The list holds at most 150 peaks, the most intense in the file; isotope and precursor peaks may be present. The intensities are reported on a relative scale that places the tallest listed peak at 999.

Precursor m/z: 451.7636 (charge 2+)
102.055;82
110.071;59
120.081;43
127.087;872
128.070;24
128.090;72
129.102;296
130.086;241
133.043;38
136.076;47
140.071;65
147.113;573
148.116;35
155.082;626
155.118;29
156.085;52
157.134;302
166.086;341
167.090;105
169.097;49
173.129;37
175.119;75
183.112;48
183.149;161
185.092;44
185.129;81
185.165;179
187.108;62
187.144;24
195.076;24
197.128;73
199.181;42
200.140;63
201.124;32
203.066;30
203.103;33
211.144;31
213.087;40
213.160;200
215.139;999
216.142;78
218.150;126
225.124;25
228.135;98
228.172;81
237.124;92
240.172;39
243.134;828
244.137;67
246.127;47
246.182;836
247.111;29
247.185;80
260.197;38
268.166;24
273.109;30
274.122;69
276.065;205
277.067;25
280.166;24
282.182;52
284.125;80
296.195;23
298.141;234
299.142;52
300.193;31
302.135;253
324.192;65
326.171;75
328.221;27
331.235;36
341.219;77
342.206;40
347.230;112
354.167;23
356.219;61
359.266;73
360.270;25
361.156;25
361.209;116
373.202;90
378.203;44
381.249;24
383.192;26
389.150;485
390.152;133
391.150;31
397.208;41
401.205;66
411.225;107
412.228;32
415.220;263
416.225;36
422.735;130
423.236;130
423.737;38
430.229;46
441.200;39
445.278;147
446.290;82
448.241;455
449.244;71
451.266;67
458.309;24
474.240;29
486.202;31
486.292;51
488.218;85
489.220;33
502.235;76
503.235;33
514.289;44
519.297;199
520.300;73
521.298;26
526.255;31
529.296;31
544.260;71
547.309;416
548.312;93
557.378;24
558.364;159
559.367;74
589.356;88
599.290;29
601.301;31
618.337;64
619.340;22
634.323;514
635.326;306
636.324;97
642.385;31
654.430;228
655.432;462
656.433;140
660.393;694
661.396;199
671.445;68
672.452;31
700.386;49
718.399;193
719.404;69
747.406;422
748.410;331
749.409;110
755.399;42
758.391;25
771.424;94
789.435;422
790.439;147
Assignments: immonium E = 102.055; y1-H2O = 129.102; y1-NH3 = 130.086; y1 = 147.113; y1 iso1 = 148.116; a2 = 187.144; b2-H2O = 197.128; b2 = 215.139; b2 iso1 = 216.142; y2-H2O = 228.172; y2 = 246.182; y2 iso1 = 247.185; int TEA-H2O = 284.125; int TEA = 302.135; b3-H2O = 326.171; y3 = 359.266; y3 iso1 = 360.270; b4-H2O = 397.208; b4 = 415.220; b4 iso1 = 416.225; b5-H2O = 526.255; b5 = 544.260; y7-H2O = 771.424; y7 = 789.435; y7 iso1 = 790.439
Interpretation: LTEAEIVK
Confidence in the match: 99%
Formula: C40H71N9O14 | Calculated mass: 901.5120 Da | Precursor mass error: +0.7 ppm | Cleavages seen: 6 of 7 | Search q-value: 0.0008 | Source protein: Serine/threonine-protein kinase AKL1 (AKL1, P38080) | Position in protein: 151-158 | Precursor neutral mass: 901.513 Da | Order not shown by the fragments: E3-A4
Further peaks fit a co-eluting peptide: GPIDC[Carbamidomethyl]LVK, 2+, precursor 451.24. Ions: b2 = 155.082; b3 = 268.166; b4 = 383.192; y4 = 519.297; y5 = 634.323; y6 = 747.406

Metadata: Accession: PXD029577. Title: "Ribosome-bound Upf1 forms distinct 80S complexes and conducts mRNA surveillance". The origin of the sample is Saccharomyces cerevisiae. Conditions of this sample: method: Orbitrap Fusion Lumos, C-terminal FLAG tag dataset. Protein digestion was performed with trypsin.